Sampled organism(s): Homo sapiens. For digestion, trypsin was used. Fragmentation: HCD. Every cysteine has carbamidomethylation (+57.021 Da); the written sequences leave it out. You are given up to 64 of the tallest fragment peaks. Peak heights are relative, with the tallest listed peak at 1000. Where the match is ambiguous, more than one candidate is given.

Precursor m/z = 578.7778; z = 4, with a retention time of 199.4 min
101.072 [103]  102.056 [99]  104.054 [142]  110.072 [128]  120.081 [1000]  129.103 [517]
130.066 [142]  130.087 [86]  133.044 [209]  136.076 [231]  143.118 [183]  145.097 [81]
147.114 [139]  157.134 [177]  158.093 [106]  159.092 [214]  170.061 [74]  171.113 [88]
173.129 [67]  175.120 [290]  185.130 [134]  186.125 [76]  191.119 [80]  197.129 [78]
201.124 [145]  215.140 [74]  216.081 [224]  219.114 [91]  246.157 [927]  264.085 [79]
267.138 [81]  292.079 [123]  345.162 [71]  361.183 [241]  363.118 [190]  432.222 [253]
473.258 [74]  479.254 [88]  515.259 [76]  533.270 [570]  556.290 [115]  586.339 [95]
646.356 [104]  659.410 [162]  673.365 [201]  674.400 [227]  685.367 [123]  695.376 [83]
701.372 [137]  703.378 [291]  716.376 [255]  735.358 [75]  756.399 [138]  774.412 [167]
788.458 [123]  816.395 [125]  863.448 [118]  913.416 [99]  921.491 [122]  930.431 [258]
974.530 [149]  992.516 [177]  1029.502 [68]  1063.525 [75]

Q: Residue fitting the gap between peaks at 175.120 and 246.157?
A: Spacing 71.037 -> alanine (A), residue mass 71.037.

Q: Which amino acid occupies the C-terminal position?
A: Arginine, symbol R.

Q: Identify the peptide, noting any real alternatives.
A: KICALDDNVCMAFAGLTADAR
Estimated confidence: very high
Lower-ranked matches: nothing close

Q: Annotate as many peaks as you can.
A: 120.081 [Imm-F]; 246.157 [y(2)]; 533.270 [y(5)]; 703.378 [y(7)]; 175.120 [y(1)]; 930.431 [b(8)]; 432.222 [y(4)]; 361.183 [y(3)]; 133.044 [Imm-C(cam)]; 363.118 [int CMA]; 143.118 [int GL-CO]; 157.134 [int AL-CO]; 992.516 [y(10)]; 774.412 [y(8)]; 104.054 [Imm-M]; 756.399 [y(8)-H2O]; 701.372 [b(6)]; 185.130 [int AL]; 816.395 [b(7)]; 292.079 [int CM]; 685.367 [y(7)-H2O]; 921.491 [y(9)]; 158.093 [y(1)-NH3]; 646.356 [y(6)]; 913.416 [b(8)-NH3]; 586.339 [b(5)]; 219.114 [int AF]; 171.113 [int GL]; 267.138 [y(5)²⁺]; 191.119 [int AF-CO]; 264.085 [int CM-CO]; 197.129 [int LT-H2O]; 515.259 [b(9)²⁺]; 215.140 [int LT]; 473.258 [b(4)]; 345.162 [int ICA]; 1029.502 [b(9)]

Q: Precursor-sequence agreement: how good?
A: The computed m/z is 578.7763; the error is therefore +2.7 ppm.

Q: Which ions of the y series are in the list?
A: y1, y2, y3, y4, y5, y6, y7, y8, y9 and y10.

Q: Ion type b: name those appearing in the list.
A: b4, b5, b6, b7, b8 and b9.

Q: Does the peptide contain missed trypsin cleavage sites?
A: 1 skipped, after K1.